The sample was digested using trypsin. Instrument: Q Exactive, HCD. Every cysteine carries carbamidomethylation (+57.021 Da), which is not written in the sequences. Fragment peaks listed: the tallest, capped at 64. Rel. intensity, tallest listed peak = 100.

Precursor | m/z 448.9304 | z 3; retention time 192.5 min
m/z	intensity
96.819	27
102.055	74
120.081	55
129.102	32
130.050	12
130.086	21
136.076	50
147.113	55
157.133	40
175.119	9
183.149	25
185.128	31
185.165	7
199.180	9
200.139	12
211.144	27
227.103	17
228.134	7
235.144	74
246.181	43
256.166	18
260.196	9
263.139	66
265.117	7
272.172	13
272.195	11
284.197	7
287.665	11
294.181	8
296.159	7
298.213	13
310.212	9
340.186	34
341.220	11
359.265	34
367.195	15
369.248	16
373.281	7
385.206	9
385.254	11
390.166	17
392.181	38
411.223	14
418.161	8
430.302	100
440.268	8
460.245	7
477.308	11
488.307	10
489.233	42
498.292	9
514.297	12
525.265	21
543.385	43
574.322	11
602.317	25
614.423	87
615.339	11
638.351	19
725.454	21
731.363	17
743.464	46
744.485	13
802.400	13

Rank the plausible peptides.
VYEPLEAIALVK, probability 0.99

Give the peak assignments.
y1 +K at 147.113 | y2 +V at 246.181 | y3 +L at 359.265 | y4 +A at 430.302 | y5 +I at 543.385 | y5++ at 272.195 | y6 +A at 614.423 | y7 +E at 743.464 | y9++ +PL at 477.308 | b2 +VY at 263.139 | b3 +E at 392.181 | b4 +P at 489.233 | b5 +L at 602.317 | b6 +E at 731.363 | b7 +A at 802.400 | y1-H2O at 129.102 | y1-NH3 at 130.086 | y7-H2O at 725.454 | a2 at 235.144 | a5 at 574.322 | int(AI-CO) at 157.133 | int(PL-CO) at 183.149 | int(AI) at 185.128 | int(PL) at 211.144 | int(EP) at 227.103 | int(AIA) at 256.166 | int(ALV) at 284.197 | int(IAL) at 298.213 | int(EPL) at 340.186 | int(AIAL) at 369.248 | int(EAIA) at 385.206 | int(YEP) at 390.166 | int(PLEA) at 411.223 | E immonium at 102.055 | Y immonium at 136.076

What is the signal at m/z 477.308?
The ion y9++ accounts for m/z 477.308: the last 9 residues (PLEAIALVK), charge 2+.

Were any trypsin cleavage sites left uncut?
None.

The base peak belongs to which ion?
m/z 430.302 is due to y4, that is, the last 4 residues (ALVK), charge 1+.

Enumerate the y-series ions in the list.
y1, y2, y3, y4, y5, y6, y7 and y9.